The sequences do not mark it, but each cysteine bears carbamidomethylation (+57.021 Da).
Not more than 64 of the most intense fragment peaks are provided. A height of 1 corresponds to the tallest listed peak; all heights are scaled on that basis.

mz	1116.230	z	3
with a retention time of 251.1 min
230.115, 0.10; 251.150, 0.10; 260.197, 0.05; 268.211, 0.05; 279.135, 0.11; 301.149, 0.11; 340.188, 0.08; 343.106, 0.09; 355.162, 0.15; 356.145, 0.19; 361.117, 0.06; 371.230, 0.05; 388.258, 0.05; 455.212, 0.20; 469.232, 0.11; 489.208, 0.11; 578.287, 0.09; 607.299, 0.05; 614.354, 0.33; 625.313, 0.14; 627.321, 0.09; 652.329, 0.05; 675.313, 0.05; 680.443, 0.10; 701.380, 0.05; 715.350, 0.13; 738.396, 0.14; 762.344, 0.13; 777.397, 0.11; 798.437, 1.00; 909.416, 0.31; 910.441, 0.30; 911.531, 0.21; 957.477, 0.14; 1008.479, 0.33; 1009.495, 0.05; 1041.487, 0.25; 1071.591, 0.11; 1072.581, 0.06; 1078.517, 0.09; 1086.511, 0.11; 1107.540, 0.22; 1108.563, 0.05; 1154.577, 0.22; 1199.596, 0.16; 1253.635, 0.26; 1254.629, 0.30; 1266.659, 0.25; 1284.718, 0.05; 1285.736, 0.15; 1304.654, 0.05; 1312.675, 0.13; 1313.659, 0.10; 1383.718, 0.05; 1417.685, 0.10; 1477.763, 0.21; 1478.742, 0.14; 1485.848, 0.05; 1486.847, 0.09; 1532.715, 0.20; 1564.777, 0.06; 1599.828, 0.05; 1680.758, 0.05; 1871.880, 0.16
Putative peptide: HLCTILGDMLVTQALDSPNPEELPSPEQLK as its M+1 isotope - 0.90
Calculated monoisotopic mass: 3344.6632 Da | Matched intensity: 55% | Organism: Homo sapiens | Neutral mass: 3345.668 Da (M+1 peak) | Order not fixed by the main ion series: H1-L2, C3-I5, G7-D8, T12-A14, L15-D16, P18-N19, P20-E22, P26-E27, L29-K30
Peaks accounted for:
230.115, 0.10 "internal TQ"; 251.150, 0.10 "b(2)"; 260.197, 0.05 "y(2)"; 268.211, 0.05 "none"; 279.135, 0.11 "none"; 301.149, 0.11 "internal TQA"; 340.188, 0.08 "internal ELP"; 343.106, 0.09 "none"; 355.162, 0.15 "internal PEQ"; 356.145, 0.19 "internal PEE"; 361.117, 0.06 "none"; 371.230, 0.05 "y(3)-NH3"; 388.258, 0.05 "y(3)"; 455.212, 0.20 "none"; 469.232, 0.11 "internal PEEL"; 489.208, 0.11 "none"; 578.287, 0.09 "none"; 607.299, 0.05 "b(5)-H2O"; 614.354, 0.33 "y(5)"; 625.313, 0.14 "b(5)"; 627.321, 0.09 "b(11)^2"; 652.329, 0.05 "internal PSPEQL"; 675.313, 0.05 "none"; 680.443, 0.10 "none"; 701.380, 0.05 "y(6)"; 715.350, 0.13 "none"; 738.396, 0.14 "b(6)"; 762.344, 0.13 "none"; 777.397, 0.11 "b(14)^2"; 798.437, 1.00 "y(7)"; 909.416, 0.31 "none"; 910.441, 0.30 "b(8)"; 911.531, 0.21 "y(8)"; 957.477, 0.14 "none"; 1008.479, 0.33 "none"; 1009.495, 0.05 "none"; 1041.487, 0.25 "b(9)"; 1071.591, 0.11 "none"; 1072.581, 0.06 "none"; 1078.517, 0.09 "none"; 1086.511, 0.11 "none"; 1107.540, 0.22 "none"; 1108.563, 0.05 "none"; 1154.577, 0.22 "b(10)"; 1199.596, 0.16 "none"; 1253.635, 0.26 "b(11)"; 1254.629, 0.30 "b(11)+i"; 1266.659, 0.25 "y(11)"; 1284.718, 0.05 "none"; 1285.736, 0.15 "none"; 1304.654, 0.05 "y(24)^2"; 1312.675, 0.13 "none"; 1313.659, 0.10 "none"; 1383.718, 0.05 "none"; 1417.685, 0.10 "none"; 1477.763, 0.21 "y(13)"; 1478.742, 0.14 "none"; 1485.848, 0.05 "none"; 1486.847, 0.09 "none"; 1532.715, 0.20 "none"; 1564.777, 0.06 "y(14)"; 1599.828, 0.05 "none"; 1680.758, 0.05 "none"; 1871.880, 0.16 "none"

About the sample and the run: This one is from Homo sapiens. Recorded for this sample: material: eutopic endometrial stromal cells; method: SILAC spike-in standard, Q Exactive LC-MS/MS. The peptides come from proteins digested with trypsin. Note that fragmentation was by HCD.